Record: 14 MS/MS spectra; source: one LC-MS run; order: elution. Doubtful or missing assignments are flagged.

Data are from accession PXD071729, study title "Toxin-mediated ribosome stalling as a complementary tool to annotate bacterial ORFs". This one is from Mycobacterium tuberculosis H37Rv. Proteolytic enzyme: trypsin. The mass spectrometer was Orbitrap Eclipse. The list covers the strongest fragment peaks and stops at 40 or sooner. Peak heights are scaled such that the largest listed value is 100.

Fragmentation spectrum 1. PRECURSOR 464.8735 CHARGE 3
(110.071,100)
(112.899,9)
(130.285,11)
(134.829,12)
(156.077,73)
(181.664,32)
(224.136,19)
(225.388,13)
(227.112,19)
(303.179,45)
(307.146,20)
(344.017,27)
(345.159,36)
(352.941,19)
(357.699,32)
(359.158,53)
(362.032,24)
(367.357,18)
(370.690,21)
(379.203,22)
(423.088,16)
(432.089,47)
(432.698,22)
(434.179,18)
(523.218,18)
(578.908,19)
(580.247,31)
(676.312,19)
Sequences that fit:
- HEQGAGHAASGYAH [favoured, 80%]
Peak labels:
* 110.071 = imm. H
* 156.077 = y1
* 227.112 = y2
* 359.158 = b7^2
* 434.179 = b4-H2O
* 523.218 = b5
* 580.247 = b6
* 676.312 = y7

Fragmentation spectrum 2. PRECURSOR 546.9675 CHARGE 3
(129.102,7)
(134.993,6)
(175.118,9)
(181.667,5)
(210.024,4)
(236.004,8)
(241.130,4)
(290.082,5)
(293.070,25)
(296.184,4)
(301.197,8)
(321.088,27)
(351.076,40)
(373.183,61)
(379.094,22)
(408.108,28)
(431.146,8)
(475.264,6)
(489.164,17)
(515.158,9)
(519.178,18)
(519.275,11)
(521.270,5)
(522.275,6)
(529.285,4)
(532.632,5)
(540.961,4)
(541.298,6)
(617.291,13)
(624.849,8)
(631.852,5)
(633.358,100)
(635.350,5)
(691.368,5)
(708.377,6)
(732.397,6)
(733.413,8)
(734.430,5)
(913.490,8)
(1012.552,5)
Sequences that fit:
- TRDPRVPNQVVSNR picked at isotope +1 [probable, 90%]
Molecular formula: C67H116N26O22
Source protein: Ribose-phosphate pyrophosphokinase (prs, P9WKE3)
Location: 203-216
Species: Mycobacterium tuberculosis
Peak labels:
* 175.118 = y1
* 241.130 = b2-NH3
* 373.183 = b3
* 475.264 = y4
* 540.961 = parent-NH3^3
* 541.298 = parent-NH3^3 M+1
* 624.849 = y11-NH3^2
* 631.852 = b11^2
* 633.358 = y11^2
* 708.377 = b6-NH3
* 732.397 = b13^2
* 913.490 = y8
* 1012.552 = y9

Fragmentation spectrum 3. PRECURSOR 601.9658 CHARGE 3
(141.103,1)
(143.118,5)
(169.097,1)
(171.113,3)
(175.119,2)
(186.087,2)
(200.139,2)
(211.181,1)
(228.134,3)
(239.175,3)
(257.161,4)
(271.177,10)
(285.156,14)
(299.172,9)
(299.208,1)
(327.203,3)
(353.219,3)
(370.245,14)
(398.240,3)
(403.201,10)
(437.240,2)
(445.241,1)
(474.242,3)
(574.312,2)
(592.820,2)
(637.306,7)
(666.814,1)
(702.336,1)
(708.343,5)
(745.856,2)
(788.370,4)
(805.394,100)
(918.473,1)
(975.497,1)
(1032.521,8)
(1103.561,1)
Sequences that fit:
- AIQSAGETGDFRPNPSR picked at isotope +1 [probable, 90%]
Molecular formula: C75H119N25O27
Source protein: PD-(D/E)XK endonuclease-like domain-containing protein (Rv2119, O33254)
Location: 232-248
Species: Mycobacterium tuberculosis
Peak labels:
* 175.119 = y1
* 437.240 = y7^2
* 666.814 = y12^2
* 702.336 = y13^2
* 745.856 = y14^2

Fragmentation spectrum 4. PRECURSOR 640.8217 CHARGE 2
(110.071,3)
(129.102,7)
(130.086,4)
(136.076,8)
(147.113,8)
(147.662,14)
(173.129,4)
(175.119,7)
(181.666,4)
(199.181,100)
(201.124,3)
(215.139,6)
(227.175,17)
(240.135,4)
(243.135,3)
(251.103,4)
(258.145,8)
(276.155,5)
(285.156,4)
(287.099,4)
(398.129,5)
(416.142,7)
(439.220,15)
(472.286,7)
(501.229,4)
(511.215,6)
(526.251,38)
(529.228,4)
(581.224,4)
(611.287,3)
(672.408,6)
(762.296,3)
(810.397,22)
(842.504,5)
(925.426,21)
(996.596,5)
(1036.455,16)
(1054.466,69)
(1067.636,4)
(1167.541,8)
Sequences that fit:
- LIEN(deam)GNISYEK [secure, 99%]
Molecular formula: C56H89N13O21
Source protein: Uncharacterized protein Rv2927c (Rv2927c, P9WL15)
Location: 150-160
Species: Mycobacterium tuberculosis
Peak labels:
* 129.102 = y1-H2O
* 130.086 = y1-NH3
* 136.076 = imm. Y
* 147.113 = y1
* 173.129 = internal-IS-CO
* 199.181 = a2
* 201.124 = internal-IS
* 215.139 = internal-IE-CO
* 227.175 = b2
* 243.135 = internal-IE
* 251.103 = internal-SY
* 258.145 = y2-H2O
* 276.155 = y2
* 285.156 = internal-GNI
* 287.099 = internal-N(deam)GN
* 416.142 = internal-EN(deam)GN
* 439.220 = y3
* 526.251 = y4
* 810.397 = y7
* 925.426 = y8
* 1036.455 = y9-H2O
* 1054.466 = y9
* 1167.541 = y10

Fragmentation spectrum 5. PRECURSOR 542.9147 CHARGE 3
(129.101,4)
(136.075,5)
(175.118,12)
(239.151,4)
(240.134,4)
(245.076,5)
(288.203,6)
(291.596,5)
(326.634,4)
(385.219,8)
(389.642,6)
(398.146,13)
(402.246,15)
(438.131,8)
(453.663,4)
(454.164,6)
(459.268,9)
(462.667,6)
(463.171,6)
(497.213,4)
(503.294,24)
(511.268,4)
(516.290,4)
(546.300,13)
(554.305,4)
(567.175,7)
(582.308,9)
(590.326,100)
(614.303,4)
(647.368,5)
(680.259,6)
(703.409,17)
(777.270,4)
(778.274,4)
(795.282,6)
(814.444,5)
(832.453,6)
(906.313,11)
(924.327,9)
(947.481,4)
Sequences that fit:
- QKQELDEISTNIR plus an iron(III) ion in place of three protons (+52.911 Da), site not determined [probable, 90%]
Source protein: ESAT-6-like protein EsxB (esxB, P9WNK5)
Location: 65-77
Species: Mycobacterium tuberculosis
Peak labels:
* 175.118 = y1
* 239.151 = b2-H2O
* 240.134 = b2-NH3
* 245.076 = internal-DE
* 288.203 = y2
* 385.219 = b3
* 398.146 = b6^2
* 402.246 = y3
* 453.663 = b7-H2O^2
* 462.667 = b7^2
* 463.171 = b7^2 M+1
* 503.294 = y4
* 567.175 = b4
* 590.326 = y5
* 680.259 = b5
* 703.409 = y6
* 777.270 = b6-H2O
* 795.282 = b6
* 814.444 = y7-H2O
* 832.453 = y7
* 906.313 = b7-H2O
* 924.327 = b7
* 947.481 = y8

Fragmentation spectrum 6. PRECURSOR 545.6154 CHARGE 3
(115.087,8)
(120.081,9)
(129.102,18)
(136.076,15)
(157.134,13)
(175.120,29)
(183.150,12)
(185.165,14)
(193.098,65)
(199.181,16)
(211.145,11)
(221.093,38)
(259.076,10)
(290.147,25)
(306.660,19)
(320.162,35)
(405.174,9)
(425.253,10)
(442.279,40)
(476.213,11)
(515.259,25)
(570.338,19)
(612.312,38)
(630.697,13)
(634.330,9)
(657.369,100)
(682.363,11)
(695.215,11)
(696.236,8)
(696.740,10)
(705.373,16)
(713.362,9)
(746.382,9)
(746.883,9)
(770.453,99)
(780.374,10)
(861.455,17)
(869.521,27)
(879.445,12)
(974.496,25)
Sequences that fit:
- AAEM(ox)LKPC(cam)TLELGGK picked at isotope +1 [uncertain, 55%]
Peak labels:
* 115.087 = a2
* 129.102 = y1-H2O
* 746.382 = y13^2
* 746.883 = y13^2 M+1
* 974.496 = y9

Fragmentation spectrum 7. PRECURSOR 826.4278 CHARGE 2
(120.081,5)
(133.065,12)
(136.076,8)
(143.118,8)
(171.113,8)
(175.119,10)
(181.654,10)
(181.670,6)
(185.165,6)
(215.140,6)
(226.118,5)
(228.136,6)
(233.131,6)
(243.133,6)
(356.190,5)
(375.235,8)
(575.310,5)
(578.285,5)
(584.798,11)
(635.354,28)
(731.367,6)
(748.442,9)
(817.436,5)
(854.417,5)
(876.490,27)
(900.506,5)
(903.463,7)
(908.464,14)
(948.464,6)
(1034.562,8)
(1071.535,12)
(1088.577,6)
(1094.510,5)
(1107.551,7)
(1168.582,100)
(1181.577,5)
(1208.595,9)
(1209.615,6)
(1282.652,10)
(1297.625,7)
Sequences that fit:
- LESITGFTANLSNQR picked at isotope +1 [probable, 90%]
Molecular formula: C70H115N21O25
Source protein: Thymidine phosphorylase (deoA, P9WFS1)
Location: 129-143
Species: Mycobacterium tuberculosis
Peak labels:
* 120.081 = imm. F
* 175.119 = y1
* 215.140 = a2
* 243.133 = b2
* 903.463 = y8
* 1107.551 = y10
* 1208.595 = y11

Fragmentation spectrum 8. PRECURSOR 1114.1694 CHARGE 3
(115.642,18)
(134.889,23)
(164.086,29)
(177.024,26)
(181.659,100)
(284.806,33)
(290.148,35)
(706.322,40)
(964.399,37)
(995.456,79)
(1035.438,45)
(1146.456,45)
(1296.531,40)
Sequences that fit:
- TNGQFDPTTMGTVPNVGLM(ox)AQQAEEYGSHDK picked at isotope +1 [uncertain, 55%]
Peak labels:
* 706.322 = y6
* 964.399 = y8
* 995.456 = y18^2
* 1035.438 = y9
* 1146.456 = y10-NH3

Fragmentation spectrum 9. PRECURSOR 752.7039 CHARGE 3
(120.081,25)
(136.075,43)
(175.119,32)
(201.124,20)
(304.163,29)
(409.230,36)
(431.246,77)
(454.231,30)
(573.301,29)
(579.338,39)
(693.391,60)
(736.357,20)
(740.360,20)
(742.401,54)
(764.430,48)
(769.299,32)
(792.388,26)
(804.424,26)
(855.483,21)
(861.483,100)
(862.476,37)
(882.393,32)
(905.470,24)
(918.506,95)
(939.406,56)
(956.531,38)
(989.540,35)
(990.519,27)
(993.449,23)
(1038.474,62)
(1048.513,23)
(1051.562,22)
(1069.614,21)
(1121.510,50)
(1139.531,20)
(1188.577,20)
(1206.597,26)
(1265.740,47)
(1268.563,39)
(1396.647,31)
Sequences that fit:
- METYDIAIIGTGSGNSILDER picked at isotope +1 [outside chance, 30%]
- GFQSIHESDMLLLPDPETAR [outside chance, 10%]
The fragments do not clearly separate these candidates.
Peak labels for the first candidate:
* 136.075 = imm. Y
* 175.119 = y1
* 304.163 = y2

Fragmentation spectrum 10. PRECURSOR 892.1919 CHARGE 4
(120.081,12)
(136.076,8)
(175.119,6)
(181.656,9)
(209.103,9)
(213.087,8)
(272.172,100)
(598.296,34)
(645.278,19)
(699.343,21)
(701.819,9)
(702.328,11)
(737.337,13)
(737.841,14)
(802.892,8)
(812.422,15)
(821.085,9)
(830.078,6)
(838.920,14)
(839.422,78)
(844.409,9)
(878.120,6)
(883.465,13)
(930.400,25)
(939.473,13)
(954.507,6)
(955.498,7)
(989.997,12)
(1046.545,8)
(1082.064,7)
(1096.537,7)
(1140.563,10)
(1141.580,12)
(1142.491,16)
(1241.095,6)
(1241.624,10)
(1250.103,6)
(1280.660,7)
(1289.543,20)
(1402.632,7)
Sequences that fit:
- AHISEYGGDPDFIAITGGSAGGHLSSLAALTPNDPR picked at isotope +1 [probable, 90%]
Molecular formula: C155H238N44O53
Source protein: Probable carboxylic ester hydrolase LipM (lipM, Q50681)
Location: 243-278
Species: Mycobacterium tuberculosis
Peak labels:
* 120.081 = imm. F
* 136.076 = imm. Y
* 175.119 = y1
* 209.103 = b2
* 213.087 = internal-DP
* 272.172 = y2
* 598.296 = y5
* 645.278 = b12^2
* 699.343 = y6
* 701.819 = b13^2
* 737.337 = b14^2
* 737.841 = b14^2 M+1
* 812.422 = y7
* 844.409 = b16^2
* 883.465 = y8
* 930.400 = b9
* 939.473 = y20^2
* 954.507 = y9
* 989.997 = y21^2
* 1046.545 = y22^2
* 1082.064 = y23^2
* 1142.491 = b11
* 1289.543 = b12
* 1402.632 = b13

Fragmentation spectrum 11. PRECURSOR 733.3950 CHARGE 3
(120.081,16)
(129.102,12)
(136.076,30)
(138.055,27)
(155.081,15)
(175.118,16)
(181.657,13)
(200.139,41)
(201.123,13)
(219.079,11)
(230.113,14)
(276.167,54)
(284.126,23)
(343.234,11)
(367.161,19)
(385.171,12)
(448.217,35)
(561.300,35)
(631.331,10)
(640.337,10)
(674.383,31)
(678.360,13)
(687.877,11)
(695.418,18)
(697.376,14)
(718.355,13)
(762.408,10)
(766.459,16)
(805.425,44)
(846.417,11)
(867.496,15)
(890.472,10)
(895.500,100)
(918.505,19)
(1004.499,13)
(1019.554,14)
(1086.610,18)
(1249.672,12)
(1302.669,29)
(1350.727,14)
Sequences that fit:
- RIPTGLGAEPGETLMLLGDTR picked at isotope +1 [secure, 99%]
Molecular formula: C94H161N27O31S
Source protein: Phosphoribosylformylglycinamidine synthase subunit PurL (purL, P9WHL7)
Location: 592-612
Species: Mycobacterium tuberculosis
Peak labels:
* 155.081 = internal-PG
* 175.118 = y1
* 276.167 = y2
* 284.126 = internal-EPG
* 385.171 = internal-PGET
* 448.217 = y4
* 561.300 = y5
* 631.331 = b13-H2O^2
* 640.337 = b13^2
* 674.383 = y6
* 687.877 = b14-H2O^2
* 695.418 = b7
* 766.459 = b8
* 805.425 = y7
* 895.500 = b9
* 918.505 = y8
* 1019.554 = y9
* 1302.669 = y12

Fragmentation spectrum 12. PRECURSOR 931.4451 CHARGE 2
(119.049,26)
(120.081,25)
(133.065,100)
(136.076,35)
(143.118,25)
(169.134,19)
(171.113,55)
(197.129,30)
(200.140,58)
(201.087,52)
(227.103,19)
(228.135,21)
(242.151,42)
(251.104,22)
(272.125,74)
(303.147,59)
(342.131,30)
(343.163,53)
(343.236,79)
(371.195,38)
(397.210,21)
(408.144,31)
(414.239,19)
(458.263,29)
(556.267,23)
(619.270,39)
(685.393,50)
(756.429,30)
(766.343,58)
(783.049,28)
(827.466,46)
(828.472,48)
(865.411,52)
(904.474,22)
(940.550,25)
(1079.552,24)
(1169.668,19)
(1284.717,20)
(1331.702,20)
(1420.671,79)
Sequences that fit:
- VAAEAPEDTIVFC(cam)GVHF [secure, 99%]
Molecular formula: C84H124N20O26S
Source protein: Quinolinate synthase (nadA, P9WJK1)
Location: 75-91
Species: Mycobacterium tuberculosis
Peak labels:
* 120.081 = imm. F
* 143.118 = a2
* 171.113 = b2
* 242.151 = b3
* 272.125 = internal-AAE
* 303.147 = y2
* 342.131 = internal-PED
* 343.163 = internal-AAEA
* 371.195 = b4
* 556.267 = internal-PEDTI
* 619.270 = y5
* 766.343 = y6
* 865.411 = y7
* 1079.552 = y9
* 1420.671 = y12

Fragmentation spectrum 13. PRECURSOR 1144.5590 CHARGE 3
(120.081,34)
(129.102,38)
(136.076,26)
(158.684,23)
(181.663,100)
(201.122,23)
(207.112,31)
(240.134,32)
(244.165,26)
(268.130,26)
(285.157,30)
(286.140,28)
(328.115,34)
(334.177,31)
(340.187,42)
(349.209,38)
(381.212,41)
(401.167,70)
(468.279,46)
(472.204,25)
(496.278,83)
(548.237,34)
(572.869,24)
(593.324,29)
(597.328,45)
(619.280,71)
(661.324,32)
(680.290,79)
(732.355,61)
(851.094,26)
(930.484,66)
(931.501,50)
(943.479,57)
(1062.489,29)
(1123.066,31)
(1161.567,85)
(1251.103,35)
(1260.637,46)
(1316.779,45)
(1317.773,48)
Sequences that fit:
- SFVEKPLEPPGTPDDPDTTFVSMGNYIFTTK picked at isotope +1 [uncertain, 60%]
Peak labels:
* 120.081 = imm. F
* 129.102 = y1-H2O
* 136.076 = imm. Y
* 207.112 = a2
* 328.115 = internal-PDD
* 334.177 = b3
* 340.187 = internal-PLE
* 349.209 = y3
* 468.279 = internal-EKPL
* 496.278 = y4
* 661.324 = internal-PDTTFV
* 930.484 = b8
* 943.479 = y8
* 1161.567 = y10
* 1251.103 = y23^2
* 1260.637 = y11

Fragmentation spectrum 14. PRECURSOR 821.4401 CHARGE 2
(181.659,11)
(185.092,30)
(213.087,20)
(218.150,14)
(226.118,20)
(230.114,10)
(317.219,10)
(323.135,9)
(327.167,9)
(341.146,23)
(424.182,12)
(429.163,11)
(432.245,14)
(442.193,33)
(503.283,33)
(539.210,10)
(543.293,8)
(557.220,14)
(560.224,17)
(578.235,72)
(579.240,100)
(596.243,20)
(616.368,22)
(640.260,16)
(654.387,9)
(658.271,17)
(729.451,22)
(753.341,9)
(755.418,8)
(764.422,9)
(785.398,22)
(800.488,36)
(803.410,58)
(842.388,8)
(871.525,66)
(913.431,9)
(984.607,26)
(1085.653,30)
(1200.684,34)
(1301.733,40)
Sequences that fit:
- DPQTDTIAALIADVAK [secure, 99%]
Molecular formula: C71H120N18O26
Source protein: Peptidoglycan endopeptidase RipA (ripA, O53168)
Location: 40-55
Species: Mycobacterium tuberculosis
Peak labels:
* 185.092 = a2
* 213.087 = b2
* 218.150 = y2
* 226.118 = internal-PQ
* 230.114 = internal-QT
* 317.219 = y3
* 323.135 = b3-H2O
* 327.167 = internal-PQT
* 341.146 = b3
* 424.182 = b4-H2O
* 432.245 = y4
* 442.193 = b4
* 503.283 = y5
* 539.210 = b5-H2O
* 557.220 = b5
* 616.368 = y6
* 640.260 = b6-H2O
* 658.271 = b6
* 729.451 = y7
* 753.341 = b7-H2O
* 755.418 = y15-NH3^2
* 800.488 = y8
* 842.388 = b8
* 871.525 = y9
* 913.431 = b9
* 984.607 = y10
* 1085.653 = y11
* 1200.684 = y12
* 1301.733 = y13